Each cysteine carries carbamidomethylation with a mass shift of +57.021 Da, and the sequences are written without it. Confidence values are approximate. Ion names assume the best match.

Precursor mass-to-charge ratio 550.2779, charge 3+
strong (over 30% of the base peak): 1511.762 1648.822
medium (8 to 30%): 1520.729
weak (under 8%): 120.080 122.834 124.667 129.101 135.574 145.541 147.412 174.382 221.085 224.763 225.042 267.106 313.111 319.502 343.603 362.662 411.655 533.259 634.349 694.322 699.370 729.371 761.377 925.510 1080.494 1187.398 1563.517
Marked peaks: {"925.510": "y8", "634.349": "y10++", "1511.762": "y12", "362.662": "b5++", "129.101": "y1-H2O", "1648.822": "prec"}
Sequence: HDEWRPAERPEVK (fairly confident)
Elemental formula: C72H109N23O22
Precursor error: +0.1 ppm
Matched intensity: 71%
Bonds covered: 3 of 12
Protein: Titin isoform X1 (LOC113495447, A0A7E5VNR1)
Species: Trichoplusia ni
Observed mass: 1647.812 Da
Residues whose order the peaks leave open: D2-E3, W4-R5, P6-K13

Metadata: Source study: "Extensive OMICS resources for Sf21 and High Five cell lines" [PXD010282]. Organisms in this study: Spodoptera frugiperda and Trichoplusia ni. Conditions of this sample: strain: High Five; material: cells; extract: tryptic peptides, high pH reversed-phase prefractionated; method: MaxQuant Andromeda peak list, HCD FTMS. Peptides were produced with trypsin as the protease. Processing: isotope clusters collapsed and converted to charge 1; other peaks left as measured.